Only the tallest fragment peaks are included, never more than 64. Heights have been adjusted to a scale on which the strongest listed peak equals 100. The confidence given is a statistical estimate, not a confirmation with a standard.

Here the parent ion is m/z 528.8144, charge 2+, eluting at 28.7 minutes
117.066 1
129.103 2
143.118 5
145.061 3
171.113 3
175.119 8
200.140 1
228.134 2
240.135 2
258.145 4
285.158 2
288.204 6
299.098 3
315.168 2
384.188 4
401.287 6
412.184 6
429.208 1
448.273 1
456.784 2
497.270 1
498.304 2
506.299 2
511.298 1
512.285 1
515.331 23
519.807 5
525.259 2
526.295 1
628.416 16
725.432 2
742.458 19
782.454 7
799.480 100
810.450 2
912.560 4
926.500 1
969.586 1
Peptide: SGIGNLNLIR
Match probability: 99%
Next best: none
Theoretical neutral mass: 1055.6087 Da
Precursor error: +5.2 ppm
Explained intensity: 92%
Cleavages seen: 9 of 9
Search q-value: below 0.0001
Protein: Pyruvoyl-dependent arginine decarboxylase (pdaD, Q6LWX2)
Residues: 40-49
Protein's organism: Methanococcus maripaludis
Observed mass: 1055.614 Da
Residues the ladder does not order: none
Peak annotations: {"a2": 117.066, "int. GI-CO": 143.118, "b2": 145.061, "int. GI": 171.113, "y1": 175.119, "int. NL-CO": 200.140, "int. NL": 228.134, "b3-H2O": 240.135, "b3": 258.145, "int. IGN": 285.158, "y2": 288.204, "b4": 315.168, "y3": 401.287, "b5-NH3": 412.184, "b5": 429.208, "y8-NH3++": 448.273, "y8++": 456.784, "y4-NH3": 498.304, "y4": 515.331, "parent-H2O++": 519.807, "y5": 628.416, "y6-NH3": 725.432, "y6": 742.458, "y7-NH3": 782.454, "y7": 799.480, "y8": 912.560, "y9": 969.586}

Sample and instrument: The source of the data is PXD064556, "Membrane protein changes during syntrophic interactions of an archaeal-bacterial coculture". The study covers Nitratidesulfovibrio vulgaris str. Hildenborough and Methanococcus maripaludis S2. Proteins were cut into peptides with trypsin. The mass spectrometer used was Orbitrap Exploris 480, with HCD as the fragmentation method.